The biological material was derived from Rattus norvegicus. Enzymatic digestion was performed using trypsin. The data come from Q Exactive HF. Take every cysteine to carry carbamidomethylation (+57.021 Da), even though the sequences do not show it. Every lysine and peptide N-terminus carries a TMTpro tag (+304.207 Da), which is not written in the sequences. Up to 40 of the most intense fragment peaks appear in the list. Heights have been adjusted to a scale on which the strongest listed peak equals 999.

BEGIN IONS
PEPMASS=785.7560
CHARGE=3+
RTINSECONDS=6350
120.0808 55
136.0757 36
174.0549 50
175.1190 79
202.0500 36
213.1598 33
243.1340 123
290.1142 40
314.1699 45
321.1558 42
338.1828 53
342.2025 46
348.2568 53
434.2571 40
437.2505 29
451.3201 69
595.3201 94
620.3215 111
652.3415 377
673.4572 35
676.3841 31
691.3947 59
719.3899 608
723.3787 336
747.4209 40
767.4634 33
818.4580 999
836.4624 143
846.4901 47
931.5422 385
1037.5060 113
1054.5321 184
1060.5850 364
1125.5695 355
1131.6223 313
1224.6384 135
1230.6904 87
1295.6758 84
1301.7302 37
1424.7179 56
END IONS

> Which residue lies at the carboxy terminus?
The residue is arginine (R).

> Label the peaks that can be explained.
136.0757 [imm(Y)] | 175.1190 [y1] | 213.1598 [int. VL] | 243.1340 [int. LE] | 290.1142 [int. AW[Dioxidation]] | 314.1699 [int. LEA] | 321.1558 [y2-NH3] | 338.1828 [y2] | 342.2025 [int. VLE] | 434.2571 [b1] | 437.2505 [y3] | 595.3201 [y5] | 620.3215 [b3] | 652.3415 [y6] | 691.3947 [a4] | 719.3899 [b4] | 723.3787 [y7] | 818.4580 [b5] | 836.4624 [y8] | 931.5422 [b6] | 1037.5060 [y9-NH3] | 1054.5321 [y9] | 1060.5850 [b7] | 1125.5695 [y10] | 1131.6223 [b8] | 1224.6384 [y11] | 1230.6904 [b9] | 1295.6758 [y12] | 1301.7302 [b10] | 1424.7179 [y13]

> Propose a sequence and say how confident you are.
EEGVVLEAVAW[Dioxidation]LAGGTVYR
Reliability: strong

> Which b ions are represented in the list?
b1, b3, b4, b5, b6, b7, b8, b9 and b10.

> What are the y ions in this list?
y1, y2, y3, y5, y6, y7, y8, y9, y10, y11, y12 and y13.